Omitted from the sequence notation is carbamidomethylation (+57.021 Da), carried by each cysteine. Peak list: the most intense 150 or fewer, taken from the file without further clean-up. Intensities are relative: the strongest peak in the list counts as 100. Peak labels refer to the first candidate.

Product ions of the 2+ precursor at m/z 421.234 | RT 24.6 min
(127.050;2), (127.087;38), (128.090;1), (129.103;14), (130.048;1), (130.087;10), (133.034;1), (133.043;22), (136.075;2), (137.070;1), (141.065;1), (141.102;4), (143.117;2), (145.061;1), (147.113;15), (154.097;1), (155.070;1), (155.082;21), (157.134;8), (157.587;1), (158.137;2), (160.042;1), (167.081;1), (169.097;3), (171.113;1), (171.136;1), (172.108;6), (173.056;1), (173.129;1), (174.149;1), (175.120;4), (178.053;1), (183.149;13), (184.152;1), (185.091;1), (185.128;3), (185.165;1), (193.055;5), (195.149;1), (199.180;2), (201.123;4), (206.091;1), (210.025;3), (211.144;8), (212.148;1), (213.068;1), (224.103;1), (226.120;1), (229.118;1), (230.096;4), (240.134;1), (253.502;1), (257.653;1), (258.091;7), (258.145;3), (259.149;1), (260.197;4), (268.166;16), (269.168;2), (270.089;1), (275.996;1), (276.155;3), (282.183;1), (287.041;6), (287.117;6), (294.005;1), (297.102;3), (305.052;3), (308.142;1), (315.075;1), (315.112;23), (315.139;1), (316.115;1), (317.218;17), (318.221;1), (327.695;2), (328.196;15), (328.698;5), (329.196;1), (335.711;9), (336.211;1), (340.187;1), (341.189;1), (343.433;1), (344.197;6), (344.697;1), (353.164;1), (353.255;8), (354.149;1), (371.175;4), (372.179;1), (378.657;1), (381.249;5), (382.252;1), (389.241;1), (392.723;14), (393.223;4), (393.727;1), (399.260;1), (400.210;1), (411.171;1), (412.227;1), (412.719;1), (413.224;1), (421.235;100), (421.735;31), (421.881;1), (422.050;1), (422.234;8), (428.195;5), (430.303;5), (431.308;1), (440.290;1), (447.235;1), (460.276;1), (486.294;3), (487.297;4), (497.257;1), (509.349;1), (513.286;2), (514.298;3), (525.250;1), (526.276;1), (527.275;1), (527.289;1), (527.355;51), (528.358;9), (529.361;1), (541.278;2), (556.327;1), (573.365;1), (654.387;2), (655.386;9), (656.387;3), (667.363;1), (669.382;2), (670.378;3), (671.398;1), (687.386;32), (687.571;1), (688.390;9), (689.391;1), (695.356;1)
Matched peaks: 127.087 a2, 128.090 a2 M+1, 129.103 y1-H2O, 130.087 y1-NH3, 133.043 immonium C(cam), 137.070 b2-H2O, 143.117 internal LG-CO, 147.113 y1, 155.082 b2, 171.113 internal LG, 183.149 internal PL-CO, 184.152 internal PL-CO M+1, 211.144 internal PL, 212.148 internal PL M+1, 230.096 internal PC-CO, 258.091 internal PC, 260.197 y2, 268.166 internal PLG, 269.168 internal PLG M+1, 287.117 a3, 297.102 b3-H2O, 315.112 b3, 316.115 b3 M+1, 317.218 y3, 318.221 y3 M+1, 344.197 y6^2, 344.697 y6^2 M+1, 371.175 internal CPL, 372.179 internal CPL M+1, 381.249 internal PLGL, 382.252 internal PLGL M+1, 392.723 y7^2, 393.223 y7^2 M+1, 393.727 y7^2 M+2, 412.227 precursor-H2O^2, 412.719 precursor-NH3^2, 413.224 precursor-NH3^2 M+1, 421.235 precursor^2, 421.735 precursor^2 M+1, 422.234 precursor^2 M+2, 428.195 internal CPLG, 430.303 y4, 431.308 y4 M+1, 497.257 a5, 525.250 b5, 527.355 y5, 528.358 y5 M+1, 529.361 y5 M+2, 667.363 a7, 687.386 y6, 688.390 y6 M+1, 689.391 y6 M+2, 695.356 b7
Best hit: GPCPLGLK
Assignment confidence: 99%
Molecular formula: C37H64N10O10S | Calculated mass: 840.4528 Da | Bonds covered: 7 of 7 | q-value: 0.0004 | Protein match: RCR-type E3 ubiquitin transferase (DDB_G0284853, Q54P29)

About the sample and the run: Source organism: Dictyostelium discoideum. Sample details: strain: AX3; genotype: wild type; treatment: immunoprecipitation with anti-O-Ser-fucose antibody; extract: anti-FOS immunoprecipitate. The protease here was trypsin. Note that the data were acquired on Q Exactive Plus with HCD fragmentation.